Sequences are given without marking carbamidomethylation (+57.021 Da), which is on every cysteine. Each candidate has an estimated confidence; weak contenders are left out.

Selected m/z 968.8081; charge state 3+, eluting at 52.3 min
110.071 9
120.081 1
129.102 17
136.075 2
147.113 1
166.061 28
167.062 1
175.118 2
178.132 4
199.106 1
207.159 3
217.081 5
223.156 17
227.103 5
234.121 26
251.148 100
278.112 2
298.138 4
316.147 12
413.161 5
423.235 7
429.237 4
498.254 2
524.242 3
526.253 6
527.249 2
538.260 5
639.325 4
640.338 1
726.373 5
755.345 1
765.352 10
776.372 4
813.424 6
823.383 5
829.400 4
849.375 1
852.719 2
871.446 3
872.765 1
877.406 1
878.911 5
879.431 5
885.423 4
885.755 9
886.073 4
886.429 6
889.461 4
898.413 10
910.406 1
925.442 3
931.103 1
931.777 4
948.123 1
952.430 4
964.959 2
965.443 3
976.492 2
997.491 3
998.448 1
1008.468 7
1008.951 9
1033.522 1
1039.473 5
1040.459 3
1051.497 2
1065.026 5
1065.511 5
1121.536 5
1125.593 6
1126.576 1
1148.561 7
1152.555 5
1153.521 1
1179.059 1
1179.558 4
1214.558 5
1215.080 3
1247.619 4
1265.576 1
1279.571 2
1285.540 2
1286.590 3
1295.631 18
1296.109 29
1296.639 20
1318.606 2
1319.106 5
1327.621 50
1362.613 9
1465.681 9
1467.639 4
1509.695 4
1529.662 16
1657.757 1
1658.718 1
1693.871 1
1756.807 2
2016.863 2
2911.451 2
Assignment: LHPEADLISGDVKPFSM(ox)VEGLDDTFR
Conf.: 99%
Chemical formula: C128H198N32O43S
Calculated monoisotopic mass: 2903.4011 Da
Precursor error: +0.5 ppm
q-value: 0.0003
Protein: D-aminopeptidase (dppA, P26902)
Position in protein: 71-96
Assignments: 251.148 b2, 1327.621 y24++, 1295.631 y24-CH4SO++, 223.156 a2, 1529.662 y13, 765.352 y13++, 1465.681 y13-CH4SO, 885.755 y24+++ isotope, 110.071 Imm-H, 1148.561 b11, 1008.468 y18++, 423.235 y3, 526.253 y9++, 1065.026 y19++, 878.911 y15++, 538.260 y4, 217.081 int(DT), 823.383 y7, 413.161 int(PEAD), 1319.106 y24-NH3++, 227.103 int(PE), 1214.558 y22++, 1121.536 y20++, 889.461 b8, 885.423 y24+++, 1247.619 b12, 829.400 y14++, 952.430 y8, 298.138 int(PEA), 1179.558 y21++ isotope, 871.446 b8-H2O, 964.959 y17++, 1051.497 y9, 175.118 y1, 1285.540 y11, 1318.606 y24-H2O++, 976.492 b9, 1179.059 y21++, 1657.757 y14, 931.103 y25+++, 1126.576 b21++, 199.106 int(PE-CO), 1033.522 b10, 120.081 Imm-F

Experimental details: Biological source: Bacillus subtilis. The study compares the proteome of Bacillus subtilis grown in two biofilm modes, pellicle biofilm and swarming, and the bacterial response to cerium oxide and SiO2 nanoparticles at high and low concentrations in each mode. Shotgun proteomics was used to find differences linked to growth mode, such as sporulation, and to nanoparticle exposure, such as iron homeostasis. Experimental condition: strain: NCIB3610. Proteins were proteolysed with trypsin. Mass spectrometer used: Q Exactive.